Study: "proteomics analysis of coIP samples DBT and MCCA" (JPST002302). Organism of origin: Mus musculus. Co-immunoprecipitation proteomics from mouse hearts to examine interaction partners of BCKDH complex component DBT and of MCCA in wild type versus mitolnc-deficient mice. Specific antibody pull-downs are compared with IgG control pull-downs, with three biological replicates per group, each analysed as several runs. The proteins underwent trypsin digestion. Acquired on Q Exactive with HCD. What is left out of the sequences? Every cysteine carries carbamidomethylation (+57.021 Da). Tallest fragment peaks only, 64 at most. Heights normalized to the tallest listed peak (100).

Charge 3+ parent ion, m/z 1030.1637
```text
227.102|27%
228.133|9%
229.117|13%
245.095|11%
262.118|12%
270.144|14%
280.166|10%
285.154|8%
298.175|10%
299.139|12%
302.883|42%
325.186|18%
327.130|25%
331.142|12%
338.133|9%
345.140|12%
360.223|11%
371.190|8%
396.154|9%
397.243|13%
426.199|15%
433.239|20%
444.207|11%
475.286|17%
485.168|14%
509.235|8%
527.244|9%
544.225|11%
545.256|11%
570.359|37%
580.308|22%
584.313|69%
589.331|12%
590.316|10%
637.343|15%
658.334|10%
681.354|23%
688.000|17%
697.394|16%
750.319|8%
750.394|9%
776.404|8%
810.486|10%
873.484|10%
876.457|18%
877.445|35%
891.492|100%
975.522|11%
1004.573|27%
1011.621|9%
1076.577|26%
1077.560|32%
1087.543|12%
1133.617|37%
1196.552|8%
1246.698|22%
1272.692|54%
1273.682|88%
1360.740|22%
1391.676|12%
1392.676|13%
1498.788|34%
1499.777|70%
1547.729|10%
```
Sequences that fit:
* SRVEAEDLGVYYCFQGSHVPLTFGAGTK, 60%
* anything else, 40%
Precursor neutral mass: 3087.469 Da
Assignments:
  433.239 y5
  580.308 y6
  681.354 y7
  873.484 y9-H2O
  891.492 y9